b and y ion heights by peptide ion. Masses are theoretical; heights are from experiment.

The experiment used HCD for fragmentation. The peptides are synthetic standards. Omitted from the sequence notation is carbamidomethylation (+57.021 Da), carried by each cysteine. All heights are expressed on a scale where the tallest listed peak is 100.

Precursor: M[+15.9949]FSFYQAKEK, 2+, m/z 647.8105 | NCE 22
147.113 | 20 "y1"
276.155 | 21 "y2"
295.111 | 80 "b2"
382.143 | 31 "b3"
404.250 | 16 "y3"
475.287 | 25 "y4"
500.759 | 12 "y8^2+"
529.212 | 6 "b4"
574.293 | 6 "y9^2+"
574.758 | 8 "b9^2+"
603.346 | 21 "y5"
692.275 | 9 "b5"
766.409 | 49 "y6"
820.333 | 6 "b6"
891.371 | 9 "b7"
913.478 | 47 "y7"
1000.510 | 100 "y8"
1019.466 | 7 "b8"
1147.578 | 12 "y9"
1148.508 | 18 "b9"

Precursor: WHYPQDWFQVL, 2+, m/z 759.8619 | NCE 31
132.102 | 24 "y1"
231.170 | 41 "y2"
324.146 | 38 "b2"
414.177 | 20 "b6^2+"
487.209 | 74 "b3"
507.217 | 25 "b7^2+"
827.347 | 79 "b6"
1013.426 | 100 "b7"
1160.495 | 63 "b8"
1288.553 | 40 "b9"

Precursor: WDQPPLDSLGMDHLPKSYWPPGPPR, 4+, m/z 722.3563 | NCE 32
175.119 | 22 "y1"
262.153 | 13 "y5^2+"
272.172 | 24 "y2"
302.114 | 21 "b2"
310.679 | 57 "y6^2+"
426.246 | 7 "y4"
430.172 | 16 "b3"
523.299 | 61 "y5"
592.814 | 5 "y10^2+"
620.352 | 100 "y6"
641.341 | 27 "y11^2+"
679.012 | 6 "y18^3+"
697.883 | 5 "y12^2+"
766.412 | 7 "y13^2+"
787.400 | 20 "y21^3+"
806.431 | 18 "y7"
819.751 | 70 "y22^3+"
862.437 | 5 "y23^3+"
889.446 | 7 "y15^2+"
917.956 | 10 "y16^2+"
969.494 | 12 "y8"
974.499 | 10 "y17^2+"
1018.015 | 13 "y18^2+"
1056.526 | 18 "y9"
1075.528 | 11 "y19^2+"
1132.070 | 7 "y20^2+"
1180.596 | 15 "y21^2+"
1281.674 | 39 "y11"

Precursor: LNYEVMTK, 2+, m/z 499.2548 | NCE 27
147.113 | 13 "y1"
228.134 | 42 "b2"
248.160 | 15 "y2"
379.201 | 20 "y3"
385.691 | 4 "y6^2+"
391.198 | 4 "b3"
442.713 | 1 "y7^2+"
478.269 | 29 "y4"
520.240 | 1 "b4"
607.312 | 26 "y5"
619.309 | 1 "b5"
770.375 | 100 "y6"
884.418 | 52 "y7"